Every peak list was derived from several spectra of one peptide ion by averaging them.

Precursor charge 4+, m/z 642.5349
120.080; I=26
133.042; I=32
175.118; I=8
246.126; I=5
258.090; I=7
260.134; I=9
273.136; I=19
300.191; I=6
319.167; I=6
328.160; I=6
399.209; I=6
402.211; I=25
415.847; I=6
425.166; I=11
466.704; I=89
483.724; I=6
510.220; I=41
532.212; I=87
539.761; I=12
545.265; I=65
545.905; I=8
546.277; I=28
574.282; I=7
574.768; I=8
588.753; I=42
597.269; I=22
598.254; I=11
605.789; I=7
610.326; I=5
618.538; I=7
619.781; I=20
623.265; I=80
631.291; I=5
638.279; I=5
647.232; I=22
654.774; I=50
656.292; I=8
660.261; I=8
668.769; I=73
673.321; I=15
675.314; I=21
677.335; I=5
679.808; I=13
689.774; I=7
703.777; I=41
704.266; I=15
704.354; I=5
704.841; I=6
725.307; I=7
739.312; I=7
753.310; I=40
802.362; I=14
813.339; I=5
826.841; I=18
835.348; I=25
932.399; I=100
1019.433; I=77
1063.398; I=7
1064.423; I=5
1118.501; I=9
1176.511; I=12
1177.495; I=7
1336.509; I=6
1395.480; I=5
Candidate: [iTRAQ4plex]-STS[Phospho]PHDVDLC[Carbamidomethyl]LVSPC[Carbamidomethyl]EFSHR
ID confidence: 60%
Close rivals: [iTRAQ4plex]-S[Phospho]TSPHDVDLC[Carbamidomethyl]LVSPC[Carbamidomethyl]EFSHR - 20%; [iTRAQ4plex]-ST[Phospho]SPHDVDLC[Carbamidomethyl]LVSPC[Carbamidomethyl]EFSHR - 20%
These differ only in where the modification sits.
Protein match: Microtubule-associated protein 1S (Map1s, Q8C052)
Matched peaks, taking the likeliest candidate: 120.080 = imm F | 133.042 = imm C(cam) | 175.118 = y1 | 258.090 = PC[Carbamidomethyl] internal | 300.191 = LVS internal | 399.209 = y3 | 402.211 = b3-H3PO4 | 425.166 = b6(2+) | 466.704 = y7(2+) | 510.220 = y8(2+) | 532.212 = b8(2+) | 539.761 = b9-H3PO4(2+) | 546.277 = y4 | 588.753 = b9(2+) | 619.781 = b10-H3PO4(2+) | 638.279 = p-NH3(4+) | 668.769 = b10(2+) | 675.314 = y5 | 725.307 = b11(2+) | 835.348 = y6 | 932.399 = y7 | 1019.433 = y8 | 1118.501 = y9

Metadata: The sample material stems from Mus musculus. Fragmented using HCD.